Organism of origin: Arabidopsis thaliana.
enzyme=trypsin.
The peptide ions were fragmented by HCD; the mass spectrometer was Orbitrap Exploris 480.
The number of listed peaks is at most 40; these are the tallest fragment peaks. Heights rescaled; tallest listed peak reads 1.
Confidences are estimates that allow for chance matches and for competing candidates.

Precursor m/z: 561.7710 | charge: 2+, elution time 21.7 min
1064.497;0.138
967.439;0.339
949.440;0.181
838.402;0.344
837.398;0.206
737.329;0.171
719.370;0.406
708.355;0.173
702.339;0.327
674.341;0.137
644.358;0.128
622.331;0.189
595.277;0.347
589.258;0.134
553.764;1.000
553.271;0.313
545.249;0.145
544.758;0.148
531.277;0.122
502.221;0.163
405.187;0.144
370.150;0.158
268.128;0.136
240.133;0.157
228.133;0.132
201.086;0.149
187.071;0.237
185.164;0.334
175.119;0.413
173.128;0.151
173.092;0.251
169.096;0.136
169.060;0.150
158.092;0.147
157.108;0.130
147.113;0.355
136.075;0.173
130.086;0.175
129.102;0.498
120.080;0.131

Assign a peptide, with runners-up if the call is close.
  EGVEITM[Oxidation]EAK - high

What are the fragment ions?
y1-H2O = 129.10; y1-NH3 = 130.09; y1 = 147.11; b2-H2O = 169.06; b2 = 187.07; b3-H2O = 268.13; y5-CH4SO = 531.28; y5 = 595.28; y6-CH4SO = 644.36; y6 = 708.36; y7 = 837.40